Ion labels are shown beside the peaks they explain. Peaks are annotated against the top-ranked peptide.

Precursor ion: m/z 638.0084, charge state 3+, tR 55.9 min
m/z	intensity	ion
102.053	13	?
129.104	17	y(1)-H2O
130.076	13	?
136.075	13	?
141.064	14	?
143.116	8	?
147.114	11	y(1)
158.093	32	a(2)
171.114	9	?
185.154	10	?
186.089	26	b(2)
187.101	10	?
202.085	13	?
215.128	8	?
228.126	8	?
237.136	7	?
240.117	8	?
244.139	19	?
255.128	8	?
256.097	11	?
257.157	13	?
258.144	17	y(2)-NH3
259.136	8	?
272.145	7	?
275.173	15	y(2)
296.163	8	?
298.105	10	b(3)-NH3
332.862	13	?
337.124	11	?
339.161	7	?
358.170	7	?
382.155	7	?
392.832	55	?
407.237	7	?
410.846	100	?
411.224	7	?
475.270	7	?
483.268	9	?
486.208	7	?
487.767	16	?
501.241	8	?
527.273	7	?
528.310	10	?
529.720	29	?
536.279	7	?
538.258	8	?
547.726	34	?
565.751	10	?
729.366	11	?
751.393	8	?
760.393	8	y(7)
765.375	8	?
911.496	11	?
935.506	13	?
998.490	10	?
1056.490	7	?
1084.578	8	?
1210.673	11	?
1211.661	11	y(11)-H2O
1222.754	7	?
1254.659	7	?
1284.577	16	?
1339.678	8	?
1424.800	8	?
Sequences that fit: {"NAELVGVRDVVGEEGLQK": "90%"}
Modified residues: none
Monoisotopic mass: 1911.0062 Da
Error: -1.5 ppm
Share of listed intensity explained: 17%
Backbone bonds with an ion: 4 of 17
From protein: Transcriptional regulators, similar to M. xanthus CarD (Cgl2661, Q8NMB7)
Location: 52-69
Precursor neutral mass: 1911.003 Da
Order taken from the database: N1-A2, E3-V11, G12-L16

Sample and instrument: The sample analysed here came from Corynebacterium glutamicum ATCC 13032. The peptides result from digestion with trypsin. Instrument: TripleTOF 6600.